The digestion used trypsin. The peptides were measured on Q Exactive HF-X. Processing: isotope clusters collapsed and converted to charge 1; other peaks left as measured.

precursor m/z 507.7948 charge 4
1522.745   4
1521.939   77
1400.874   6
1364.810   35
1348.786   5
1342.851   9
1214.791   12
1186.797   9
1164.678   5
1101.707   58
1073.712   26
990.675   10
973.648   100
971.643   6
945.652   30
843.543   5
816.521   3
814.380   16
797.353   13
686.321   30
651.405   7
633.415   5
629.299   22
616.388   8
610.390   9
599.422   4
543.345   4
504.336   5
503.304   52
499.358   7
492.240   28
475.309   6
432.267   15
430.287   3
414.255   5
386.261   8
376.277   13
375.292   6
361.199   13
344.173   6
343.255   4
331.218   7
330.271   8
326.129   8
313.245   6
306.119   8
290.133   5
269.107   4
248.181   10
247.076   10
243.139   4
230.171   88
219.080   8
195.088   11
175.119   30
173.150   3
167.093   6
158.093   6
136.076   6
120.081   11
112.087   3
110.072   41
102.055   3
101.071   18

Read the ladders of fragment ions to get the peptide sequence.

Neutral mass 2027.150 Da (precursor m/z 507.7948, 4+).

y ladder from the C-terminus, baseline water + proton = 19.018:
y1 175.119: +156.101 = R
y2 361.199: +186.080 = W
y3 492.240: +131.041 = M
y4 629.299: +137.059 = H
y5 686.321: +57.022 = G
y6 814.380: +128.059 = Q
What remains between the final y ion and the whole peptide (MH+)? 1213.78 = unidentified residues

b series (read from the N-terminus; start 1.007, a proton):
b1 331.218: +330.211 = T with the terminal +229.16
b2 432.267: +101.049 = T
b3 503.304: +71.037 = A
b4 616.388: +113.084 = L/I
b5 973.648: +357.260 = K(+229.16)
b6 1101.707: +128.059 = Q
b7 1214.791: +113.084 = L/I
b8 1342.851: +128.060 = Q

With a calculated mass of 2027.150 Da, [TMT6plex]-TTALK[TMT6plex]QLQGHMWR is the matched peptide. The steps do not tell L from I, so the letters chosen there are not shown by the ladders.

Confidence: high
Matched peaks: 175.119 (y1), 361.199 (y2), 492.240 (y3), 629.299 (y4), 686.321 (y5), 814.380 (y6), 331.218 (b1), 432.267 (b2), 503.304 (b3), 616.388 (b4), 973.648 (b5), 1101.707 (b6), 1214.791 (b7), 1342.851 (b8), 158.093 (y1-NH3), 344.173 (y2-NH3), 797.353 (y6-NH3), 414.255 (b2-H2O), 475.309 (a3), 945.652 (a5), 1073.712 (a6), 1186.797 (a7), 167.093 (int(GH-CO)), 195.088 (int(GH)), 269.107 (int(HM)), 326.129 (int(GHM)), 101.071 (Imm-Q), 110.072 (Imm-H), 112.087 (Imm-R-NH3), 230.171 (cleaved tag)